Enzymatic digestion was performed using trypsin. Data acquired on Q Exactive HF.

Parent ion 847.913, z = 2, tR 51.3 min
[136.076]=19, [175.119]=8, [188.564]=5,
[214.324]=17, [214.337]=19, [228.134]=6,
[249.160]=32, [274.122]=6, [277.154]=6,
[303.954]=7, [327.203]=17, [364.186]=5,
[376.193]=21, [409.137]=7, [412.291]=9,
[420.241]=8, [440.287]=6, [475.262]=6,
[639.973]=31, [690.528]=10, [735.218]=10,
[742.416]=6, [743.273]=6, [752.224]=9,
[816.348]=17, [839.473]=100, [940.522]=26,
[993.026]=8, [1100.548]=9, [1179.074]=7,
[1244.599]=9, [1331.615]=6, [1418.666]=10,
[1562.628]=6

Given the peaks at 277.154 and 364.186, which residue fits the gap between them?
The residue matching the gap of 87.032 is serine (S), residue mass 87.032.

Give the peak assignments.
mz,ion
136.076,Imm-Y
175.119,y1
249.160,a2
277.154,b2
327.203,internal GLVG
364.186,b3
376.193,y4
420.241,y9(2+)
475.262,y5
742.416,y8
839.473,y9
940.522,y10
1100.548,y11
1244.599,y13
1418.666,y15

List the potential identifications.
  LYSSGSC(cam)TPPGLVGGSR 0.99

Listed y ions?
y1, y4, y5, y8, y9, y10, y11, y13 and y15.